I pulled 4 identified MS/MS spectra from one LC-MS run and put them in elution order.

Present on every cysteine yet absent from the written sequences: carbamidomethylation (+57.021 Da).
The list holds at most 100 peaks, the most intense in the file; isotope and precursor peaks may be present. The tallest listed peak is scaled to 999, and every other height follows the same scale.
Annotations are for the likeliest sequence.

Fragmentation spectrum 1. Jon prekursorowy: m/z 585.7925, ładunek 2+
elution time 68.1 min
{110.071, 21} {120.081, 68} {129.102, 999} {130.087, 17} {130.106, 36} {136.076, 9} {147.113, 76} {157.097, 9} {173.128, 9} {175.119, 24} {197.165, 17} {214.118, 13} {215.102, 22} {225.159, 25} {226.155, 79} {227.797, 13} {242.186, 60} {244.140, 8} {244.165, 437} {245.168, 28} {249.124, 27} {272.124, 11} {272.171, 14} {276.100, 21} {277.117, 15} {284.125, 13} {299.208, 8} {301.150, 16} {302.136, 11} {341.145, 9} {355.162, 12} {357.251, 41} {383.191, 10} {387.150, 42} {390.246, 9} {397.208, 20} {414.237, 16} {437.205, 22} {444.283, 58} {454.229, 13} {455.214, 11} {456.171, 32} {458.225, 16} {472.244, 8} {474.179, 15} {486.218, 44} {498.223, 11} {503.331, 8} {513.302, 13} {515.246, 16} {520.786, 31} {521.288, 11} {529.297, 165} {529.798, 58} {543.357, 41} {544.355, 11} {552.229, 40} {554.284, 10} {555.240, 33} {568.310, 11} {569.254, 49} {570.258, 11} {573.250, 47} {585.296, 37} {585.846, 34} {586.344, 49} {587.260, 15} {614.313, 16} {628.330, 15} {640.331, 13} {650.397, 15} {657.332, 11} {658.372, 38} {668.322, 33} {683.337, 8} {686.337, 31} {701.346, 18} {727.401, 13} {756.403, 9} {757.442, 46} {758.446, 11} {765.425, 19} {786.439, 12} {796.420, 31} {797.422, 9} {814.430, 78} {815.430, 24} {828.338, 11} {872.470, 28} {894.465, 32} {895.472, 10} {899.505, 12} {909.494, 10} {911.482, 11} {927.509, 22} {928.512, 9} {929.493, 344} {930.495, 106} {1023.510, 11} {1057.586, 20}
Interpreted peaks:
ion	m/z
y1 +R	175.119
y3 +SK	390.246
y4 +I	503.331
y5 +F	650.397
y6 +D	765.425
y7 +E	894.465
y8 +E	1023.510
b2 +FE	277.117
a2	249.124
imm. F	120.081
y7 isotope	895.472
Peptide candidates:
- FEEDFISKR (confidence 90%)
Modified residues: none
Elemental formula: C53H79N13O17
Cleavages seen: 7 of 8
Organism: Mus musculus
Neutral mass: 1169.570 Da
Likely interfering peptide: LKGDVDVSLPK, charge 2, m/z 585.84; its peaks: y1 147.113, b2 242.186, y2 244.165, b3 299.208, y3 357.251, b4 414.237, y4 444.283, b5 513.302, b6 628.330, y6 658.372, b7 727.401, y7 757.442, b8 814.430, y8 872.470, b9 927.509, y9 929.493, y10 1057.586

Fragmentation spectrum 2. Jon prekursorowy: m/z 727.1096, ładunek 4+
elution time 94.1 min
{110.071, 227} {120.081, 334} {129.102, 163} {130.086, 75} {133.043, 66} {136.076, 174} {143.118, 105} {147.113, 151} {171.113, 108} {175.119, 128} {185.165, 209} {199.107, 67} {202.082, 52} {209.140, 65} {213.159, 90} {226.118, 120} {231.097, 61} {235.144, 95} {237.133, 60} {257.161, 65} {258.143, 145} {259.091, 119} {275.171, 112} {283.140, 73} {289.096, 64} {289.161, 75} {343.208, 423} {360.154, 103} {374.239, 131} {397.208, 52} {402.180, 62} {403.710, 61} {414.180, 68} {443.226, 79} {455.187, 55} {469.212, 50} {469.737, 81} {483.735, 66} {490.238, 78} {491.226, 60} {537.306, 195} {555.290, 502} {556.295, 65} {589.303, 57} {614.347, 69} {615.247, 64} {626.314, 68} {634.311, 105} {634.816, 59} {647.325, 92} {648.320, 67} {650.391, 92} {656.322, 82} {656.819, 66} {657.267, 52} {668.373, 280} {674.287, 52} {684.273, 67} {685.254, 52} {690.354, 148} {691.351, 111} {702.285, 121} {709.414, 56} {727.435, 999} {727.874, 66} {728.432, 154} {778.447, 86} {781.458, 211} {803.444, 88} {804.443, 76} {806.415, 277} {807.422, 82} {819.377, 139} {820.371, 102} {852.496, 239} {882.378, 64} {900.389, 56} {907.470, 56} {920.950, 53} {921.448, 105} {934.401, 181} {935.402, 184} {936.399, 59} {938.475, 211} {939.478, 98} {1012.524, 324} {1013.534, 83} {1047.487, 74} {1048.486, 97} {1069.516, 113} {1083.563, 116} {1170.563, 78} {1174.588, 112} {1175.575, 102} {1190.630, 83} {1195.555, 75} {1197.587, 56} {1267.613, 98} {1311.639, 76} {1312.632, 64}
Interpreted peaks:
ion	m/z
y1 +R	175.119
y3 +GG	289.161
y5 +SN	490.238
y6 +V	589.303
y7 +T	690.354
y8 +I	803.444
y12	1174.588
y13 +H	1311.639
y13++	656.322
y18++	920.950
y19+++ +V	647.325
b2 +HV	237.133
b10++	483.735
a2	209.140
imm. H	110.071
y13++ isotope	656.819
y8 isotope	804.443
y18++ isotope	921.448
y13 isotope	1312.632
Peptide candidates:
- HVDKGTAEGAVDAMLVHGQDAITVSNGGR (confidence 90%)
Modified residues: none
Elemental formula: C120H197N39O43S
Cleavages seen: 11 of 28
Organism: Mus musculus
Neutral mass: 2904.409 Da
Likely interfering peptide: GLSNACALLPDPAR, charge 2, m/z 727.87; its peaks: b2 171.113, b3 258.143, y3 343.208, b5 443.226, y5 555.290, y6 668.373, y7 781.458, y8 852.496, y9 1012.524, y10 1083.563

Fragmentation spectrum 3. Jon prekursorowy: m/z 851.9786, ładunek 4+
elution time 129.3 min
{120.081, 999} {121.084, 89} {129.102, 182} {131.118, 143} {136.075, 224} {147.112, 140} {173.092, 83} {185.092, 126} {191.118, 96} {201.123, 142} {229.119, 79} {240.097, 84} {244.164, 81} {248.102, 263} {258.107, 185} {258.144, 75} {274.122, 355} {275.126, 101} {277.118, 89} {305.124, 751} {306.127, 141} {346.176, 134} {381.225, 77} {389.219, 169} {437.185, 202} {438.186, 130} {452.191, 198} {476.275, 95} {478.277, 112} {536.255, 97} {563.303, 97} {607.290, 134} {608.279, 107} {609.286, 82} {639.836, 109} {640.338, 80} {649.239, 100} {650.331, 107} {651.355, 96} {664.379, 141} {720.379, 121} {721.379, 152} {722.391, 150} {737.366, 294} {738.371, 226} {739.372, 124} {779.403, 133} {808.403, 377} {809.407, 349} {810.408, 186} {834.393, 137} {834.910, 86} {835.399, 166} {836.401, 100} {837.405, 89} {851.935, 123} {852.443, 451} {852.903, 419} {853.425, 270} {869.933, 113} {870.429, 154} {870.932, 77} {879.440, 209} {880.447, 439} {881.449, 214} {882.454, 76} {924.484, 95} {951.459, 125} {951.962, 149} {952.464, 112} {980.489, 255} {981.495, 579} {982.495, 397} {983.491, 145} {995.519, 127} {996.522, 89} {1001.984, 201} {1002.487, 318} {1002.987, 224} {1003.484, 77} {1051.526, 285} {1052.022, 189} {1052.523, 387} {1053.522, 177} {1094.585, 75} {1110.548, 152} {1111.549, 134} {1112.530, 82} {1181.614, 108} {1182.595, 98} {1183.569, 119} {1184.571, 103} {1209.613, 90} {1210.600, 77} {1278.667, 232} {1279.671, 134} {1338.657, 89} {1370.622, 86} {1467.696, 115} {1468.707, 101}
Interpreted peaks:
ion	m/z
y4	478.277
y6 +SV	664.379
y7 +D	779.403
y8 +T	880.447
y9 +T	981.495
y10 +I	1094.585
y11 +S	1181.614
y12 +P	1278.667
y12++	639.836
a2	191.118
int PYK	389.219
imm. F	120.081
imm. Y	136.075
imm. F isotope	121.084
y12++ isotope	640.338
y8 isotope	881.449
y8 2nd isotope	882.454
y9 isotope	982.495
y9 2nd isotope	983.491
y12 isotope	1279.671
Peptide candidates:
- FAPYKPQEILLKPLLFEVPSITTDSVFVGR (confidence 90%)
Modified residues: none
Elemental formula: C163H254N36O43
Cleavages seen: 8 of 29
Organism: Mus musculus
Neutral mass: 3403.885 Da
Likely interfering peptide: LCYVALDFEQEMATAASSSSLEK, charge 3, m/z 850.73; its peaks: y1 147.112, b2 274.122, b3 437.185, b4 536.255, y5 563.303, b5 607.290, y6 650.331, y7 737.366, y8 808.403, b7 835.399, y9 879.440, y10 980.489, y11 1051.526

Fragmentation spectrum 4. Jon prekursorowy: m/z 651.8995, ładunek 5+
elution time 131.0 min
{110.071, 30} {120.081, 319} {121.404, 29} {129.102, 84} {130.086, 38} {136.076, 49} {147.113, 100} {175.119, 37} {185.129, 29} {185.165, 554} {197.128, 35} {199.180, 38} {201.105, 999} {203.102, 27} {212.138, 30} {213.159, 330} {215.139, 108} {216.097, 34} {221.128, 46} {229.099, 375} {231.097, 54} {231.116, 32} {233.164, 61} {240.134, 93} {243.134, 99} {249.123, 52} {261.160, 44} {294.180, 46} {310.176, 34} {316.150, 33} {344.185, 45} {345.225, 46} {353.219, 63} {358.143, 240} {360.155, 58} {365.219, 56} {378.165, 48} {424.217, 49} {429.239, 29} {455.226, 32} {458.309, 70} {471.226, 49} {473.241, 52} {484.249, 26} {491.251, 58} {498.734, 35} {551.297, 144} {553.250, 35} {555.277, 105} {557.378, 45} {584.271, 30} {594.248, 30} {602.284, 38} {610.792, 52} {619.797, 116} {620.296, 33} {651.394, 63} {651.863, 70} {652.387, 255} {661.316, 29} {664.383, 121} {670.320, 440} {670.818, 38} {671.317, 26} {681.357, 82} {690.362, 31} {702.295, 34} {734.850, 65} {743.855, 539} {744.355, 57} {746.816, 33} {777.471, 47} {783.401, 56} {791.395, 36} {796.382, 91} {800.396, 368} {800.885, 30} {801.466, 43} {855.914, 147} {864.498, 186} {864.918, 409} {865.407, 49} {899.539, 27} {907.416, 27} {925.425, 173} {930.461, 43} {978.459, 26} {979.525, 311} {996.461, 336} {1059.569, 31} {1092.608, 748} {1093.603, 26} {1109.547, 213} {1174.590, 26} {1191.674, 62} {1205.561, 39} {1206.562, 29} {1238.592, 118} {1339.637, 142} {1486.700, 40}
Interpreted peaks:
ion	m/z
y1 +K	147.113
y4 +AHE	484.249
y6 +AD	670.320
y7 +I	783.401
y8 +F	930.461
y11 +GSM	1205.561
b10++	594.248
b13++ +FSA	746.816
y1-H2O	129.102
y1-NH3	130.086
b12-H2O++	702.295
imm. H	110.071
imm. F	120.081
y11 isotope	1206.562
Peptide candidates:
- DKEEEHQSGFFSALTNMVGSMFIADAHEK (confidence 90%)
Modified residues: none
Elemental formula: C141H211N37O48S2
Cleavages seen: 8 of 28
Organism: Mus musculus
Neutral mass: 3254.461 Da
Likely interfering peptide: LVLDSIIWAFK, charge 2, m/z 652.88; its peaks: b2 213.159, y2 294.180, y4 551.297, y5 664.383, y7 864.498, y8 979.525, y9 1092.608, y10 1191.674

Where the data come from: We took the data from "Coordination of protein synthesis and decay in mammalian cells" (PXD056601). Material from Mus musculus was analysed. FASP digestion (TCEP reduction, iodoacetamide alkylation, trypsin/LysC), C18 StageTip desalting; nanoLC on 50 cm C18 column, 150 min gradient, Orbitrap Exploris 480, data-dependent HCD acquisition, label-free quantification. Protease: trypsin. Acquisition details: instrument Orbitrap Exploris 480, fragmentation HCD.